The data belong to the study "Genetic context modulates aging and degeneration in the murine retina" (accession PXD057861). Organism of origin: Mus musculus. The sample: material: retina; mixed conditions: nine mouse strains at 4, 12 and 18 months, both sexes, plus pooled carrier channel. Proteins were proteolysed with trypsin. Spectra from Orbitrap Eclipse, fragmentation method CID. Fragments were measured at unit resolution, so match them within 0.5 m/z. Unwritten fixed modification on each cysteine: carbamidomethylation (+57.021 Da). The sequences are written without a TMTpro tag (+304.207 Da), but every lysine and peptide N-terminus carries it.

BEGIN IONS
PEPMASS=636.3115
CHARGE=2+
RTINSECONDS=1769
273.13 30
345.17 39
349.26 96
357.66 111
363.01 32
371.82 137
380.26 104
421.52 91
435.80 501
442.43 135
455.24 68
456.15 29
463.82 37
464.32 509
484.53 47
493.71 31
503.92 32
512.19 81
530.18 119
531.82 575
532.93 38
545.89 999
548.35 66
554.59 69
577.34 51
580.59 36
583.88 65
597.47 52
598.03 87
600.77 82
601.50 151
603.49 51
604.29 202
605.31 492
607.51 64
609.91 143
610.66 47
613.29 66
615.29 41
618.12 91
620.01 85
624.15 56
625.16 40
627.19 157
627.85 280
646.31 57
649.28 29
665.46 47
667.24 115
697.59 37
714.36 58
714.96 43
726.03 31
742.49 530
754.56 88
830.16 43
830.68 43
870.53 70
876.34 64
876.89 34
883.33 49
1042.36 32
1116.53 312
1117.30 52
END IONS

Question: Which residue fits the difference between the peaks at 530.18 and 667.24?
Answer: Gap of 137.06 observed, consistent with residue mass 137.06 for histidine (H).

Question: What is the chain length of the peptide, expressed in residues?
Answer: Length: 7 residues.

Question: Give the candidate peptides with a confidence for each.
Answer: HYHQGYY
Probability correct: 99%

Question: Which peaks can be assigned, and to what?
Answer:
345.17  y2
435.80  b4++
442.43  b1
464.32  b5++
512.19  y4-H2O
530.18  y4
545.89  b6++
577.34  a2
605.31  b2
627.19  precursor-H2O++
649.28  y5-H2O
667.24  y5
714.36  a3
742.49  b3
870.53  b4

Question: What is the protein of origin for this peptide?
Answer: Heterogeneous nuclear ribonucleoprotein U (Hnrnpu, Q8VEK3), residues 794 to 800.